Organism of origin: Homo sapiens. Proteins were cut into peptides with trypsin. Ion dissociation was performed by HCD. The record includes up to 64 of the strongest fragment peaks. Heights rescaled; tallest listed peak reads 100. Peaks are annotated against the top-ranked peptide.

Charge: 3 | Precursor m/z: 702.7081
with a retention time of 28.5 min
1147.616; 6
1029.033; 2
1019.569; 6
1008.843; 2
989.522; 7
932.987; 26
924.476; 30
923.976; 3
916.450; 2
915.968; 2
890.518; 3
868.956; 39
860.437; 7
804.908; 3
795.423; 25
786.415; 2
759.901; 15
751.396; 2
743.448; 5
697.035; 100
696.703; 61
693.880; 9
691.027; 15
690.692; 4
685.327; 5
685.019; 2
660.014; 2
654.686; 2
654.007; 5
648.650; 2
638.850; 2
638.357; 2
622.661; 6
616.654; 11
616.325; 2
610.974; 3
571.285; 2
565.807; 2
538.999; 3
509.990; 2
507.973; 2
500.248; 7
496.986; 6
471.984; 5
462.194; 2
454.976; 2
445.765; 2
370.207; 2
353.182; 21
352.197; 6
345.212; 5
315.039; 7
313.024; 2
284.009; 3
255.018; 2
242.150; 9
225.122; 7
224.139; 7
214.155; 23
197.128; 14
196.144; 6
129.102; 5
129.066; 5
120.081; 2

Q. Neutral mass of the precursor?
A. The m/z less the proton mass (1.00728), all multiplied by 3, is 2105.102 Da.

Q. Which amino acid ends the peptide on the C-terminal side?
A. Residue: lysine (K).

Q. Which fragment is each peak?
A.
mz,ion
120.081,Imm-F
129.102,y1-H2O
214.155,a2
224.139,b2-H2O
225.122,b2-NH3
242.150,b2
345.212,y3
352.197,b3-H2O
353.182,b3-NH3
370.207,b3
445.765,y7(2+)
462.194,internal QFAD
500.248,b4-NH3
565.807,y9-NH3(2+)
571.285,b5-NH3
638.357,y10(2+)
685.327,b6-H2O
693.880,y11-NH3(2+)
696.703,parent-H2O(3+)
697.035,parent-NH3(3+)
743.448,y6
751.396,y12-NH3(2+)
759.901,y12(2+)
786.415,y13-H2O(2+)
795.423,y13(2+)
860.437,y14-NH3(2+)
868.956,y14(2+)
890.518,y7
923.976,y15-H2O(2+)
924.476,y15-NH3(2+)
932.987,y15(2+)
989.522,y16(2+)
1019.569,y8
1147.616,y9

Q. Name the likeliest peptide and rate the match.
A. QIQFADQKQEFNKRPTK 99%

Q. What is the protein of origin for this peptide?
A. Adenosylhomocysteinase 3 (AHCYL2, Q96HN2), residues 122 to 138.

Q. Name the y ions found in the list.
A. y3, y6, y7, y8, y9, y10, y12, y13, y14, y15 and y16.